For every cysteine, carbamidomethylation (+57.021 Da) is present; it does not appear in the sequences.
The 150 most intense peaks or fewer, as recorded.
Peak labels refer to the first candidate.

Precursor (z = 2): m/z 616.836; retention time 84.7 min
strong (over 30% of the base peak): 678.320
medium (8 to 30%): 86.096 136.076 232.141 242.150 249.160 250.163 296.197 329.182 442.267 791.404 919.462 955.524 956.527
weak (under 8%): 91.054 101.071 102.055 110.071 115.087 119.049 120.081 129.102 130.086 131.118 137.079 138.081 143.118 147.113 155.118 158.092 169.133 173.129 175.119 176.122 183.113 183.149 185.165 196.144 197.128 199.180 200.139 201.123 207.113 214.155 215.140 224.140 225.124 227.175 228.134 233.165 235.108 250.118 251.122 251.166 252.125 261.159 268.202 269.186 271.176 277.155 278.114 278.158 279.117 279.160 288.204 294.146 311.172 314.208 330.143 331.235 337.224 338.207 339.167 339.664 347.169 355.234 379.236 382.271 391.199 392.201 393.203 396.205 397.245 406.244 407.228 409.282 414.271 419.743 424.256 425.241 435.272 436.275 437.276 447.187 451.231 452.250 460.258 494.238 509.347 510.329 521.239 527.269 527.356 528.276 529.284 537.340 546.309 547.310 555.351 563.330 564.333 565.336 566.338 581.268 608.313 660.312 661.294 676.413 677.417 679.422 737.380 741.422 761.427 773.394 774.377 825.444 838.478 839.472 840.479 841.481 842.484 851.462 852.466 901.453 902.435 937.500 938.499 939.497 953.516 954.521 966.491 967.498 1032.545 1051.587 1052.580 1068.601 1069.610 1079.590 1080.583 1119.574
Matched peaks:
86.096 L/I immonium
101.071 Q immonium
120.081 F immonium
158.092 y1-NH3
173.129 a2
175.119 y1
176.122 y1 isotope
183.113 b2-H2O
201.123 b2
207.113 SF-CO internal
214.155 IQ-CO internal
232.141 y2
235.108 SF internal
242.150 IQ internal
296.197 b3-H2O
311.172 SIQ-H2O internal
314.208 b3
329.182 SIQ internal
330.143 y3-NH3
339.664 y6 2+
347.169 y3
355.234 IQL internal
396.205 y7 2+
414.271 a4
424.256 b4-H2O
425.241 b4-NH3
442.267 b4
447.187 PSFD internal
451.231 y8-H2O 2+
494.238 y4
527.356 a5
537.340 b5-H2O
555.351 b5
581.268 y5
660.312 y6-H2O
661.294 y6-NH3
678.320 y6
773.394 y7-H2O
774.377 y7-NH3
791.404 y7
901.453 y8-H2O
902.435 y8-NH3
919.462 y8
1032.545 y9
1119.574 y10
Peptide: LSIQLPSFDGR
Estimated probability: 99%
Modifications: none; Molecular formula: C55H89N15O17; Monoisotopic mass: 1231.6561 Da; Backbone bonds with an ion: 10 of 10; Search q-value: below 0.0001; Protein match: Bifunctional nuclease 1 (KIW84_060171, A0A9D4VYX1); Protein positions: 258-268; Protein's organism: Pisum sativum; Order not shown by the fragments: none
Looks chimeric with: YLNYIQFIR, charge 2, m/z 615.34; its peaks: b2 277.155, y2 288.204, b3 391.199, y3 435.272, y4 563.330, y5 676.413, y6 839.472, y7 953.516

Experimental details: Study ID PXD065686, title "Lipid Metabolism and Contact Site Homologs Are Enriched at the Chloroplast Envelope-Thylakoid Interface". Source organism: Lathyrus oleraceus. The sample: material: chloroplast membrane fraction; extract: sucrose gradient membrane fraction, in-gel tryptic digest. Peptides were generated by digestion with trypsin. Analysis was carried out on Orbitrap Eclipse.